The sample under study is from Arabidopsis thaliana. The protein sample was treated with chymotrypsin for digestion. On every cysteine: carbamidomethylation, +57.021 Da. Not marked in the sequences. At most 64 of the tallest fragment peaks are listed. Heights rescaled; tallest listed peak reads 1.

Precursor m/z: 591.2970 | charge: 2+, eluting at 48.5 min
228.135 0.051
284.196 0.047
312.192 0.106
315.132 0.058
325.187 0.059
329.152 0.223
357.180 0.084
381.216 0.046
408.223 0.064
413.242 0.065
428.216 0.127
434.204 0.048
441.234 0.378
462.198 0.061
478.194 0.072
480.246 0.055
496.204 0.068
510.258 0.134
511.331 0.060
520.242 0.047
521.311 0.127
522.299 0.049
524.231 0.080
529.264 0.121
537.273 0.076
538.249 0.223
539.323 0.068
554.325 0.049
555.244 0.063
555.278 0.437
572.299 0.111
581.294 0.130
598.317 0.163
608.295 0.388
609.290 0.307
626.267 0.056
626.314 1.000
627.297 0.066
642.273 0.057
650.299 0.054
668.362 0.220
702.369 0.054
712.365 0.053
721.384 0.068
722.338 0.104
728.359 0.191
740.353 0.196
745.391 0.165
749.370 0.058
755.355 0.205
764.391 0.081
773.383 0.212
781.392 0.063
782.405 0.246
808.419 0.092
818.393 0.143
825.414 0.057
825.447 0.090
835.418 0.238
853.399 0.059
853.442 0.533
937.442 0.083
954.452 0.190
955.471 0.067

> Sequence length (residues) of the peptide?
Residues: 10.

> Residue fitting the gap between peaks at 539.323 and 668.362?
The two peaks differ by 129.039; this matches glutamate (E), residue mass 129.043.

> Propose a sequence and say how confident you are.
1. NLPTIENAFY, 0.99

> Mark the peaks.
b2 228.14; internal LPT 312.19; internal ENA 315.13; b3 325.19; y2 329.15; internal IEN 357.18; b4-H2O 408.22; internal IENA 428.22; internal PTIE 441.23; internal ENAF 462.20; b5-H2O 521.31; b5-NH3 522.30; b5 539.32; internal PTIEN 555.28; internal PTIENA 626.31; b6 668.36; b7-H2O 764.39; b7 782.41; a8 825.45; b8-H2O 835.42; b8 853.44; y8-NH3 937.44; y8 954.45

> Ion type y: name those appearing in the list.
y2 and y8.

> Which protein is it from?
Serine/threonine-protein phosphatase BSU1 (BSU1, Q9LR78), residues 407 to 416; number of other genes with the same peptide: 2.

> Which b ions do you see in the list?
b2, b3, b5, b6, b7 and b8.